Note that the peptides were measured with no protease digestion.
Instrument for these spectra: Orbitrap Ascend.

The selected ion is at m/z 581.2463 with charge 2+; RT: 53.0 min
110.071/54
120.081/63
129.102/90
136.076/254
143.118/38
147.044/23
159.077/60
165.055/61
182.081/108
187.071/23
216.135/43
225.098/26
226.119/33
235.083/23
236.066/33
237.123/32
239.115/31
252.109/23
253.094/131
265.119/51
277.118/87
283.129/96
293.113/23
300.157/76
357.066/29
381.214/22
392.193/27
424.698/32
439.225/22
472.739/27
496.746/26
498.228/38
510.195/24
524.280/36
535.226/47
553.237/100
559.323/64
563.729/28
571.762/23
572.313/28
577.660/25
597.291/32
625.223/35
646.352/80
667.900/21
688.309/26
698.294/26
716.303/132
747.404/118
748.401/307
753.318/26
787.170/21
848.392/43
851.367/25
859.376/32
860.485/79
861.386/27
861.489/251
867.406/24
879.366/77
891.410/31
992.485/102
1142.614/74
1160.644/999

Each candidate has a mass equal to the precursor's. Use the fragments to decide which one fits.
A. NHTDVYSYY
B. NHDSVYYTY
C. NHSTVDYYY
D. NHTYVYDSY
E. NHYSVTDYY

The answer is B. The counts of b and y ions that match are 2 for A, 6 for B, 2 for C, 2 for D and 2 for E.

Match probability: 99%
Assignments:
mz,ion
110.071,imm H
136.076,imm Y
182.081,y1
235.083,b2-NH3
252.109,b2
265.119,y2-H2O
283.129,y2
535.226,b5-H2O
553.237,b5
688.309,a6
698.294,b6-H2O
716.303,b6
851.367,a7
879.366,b7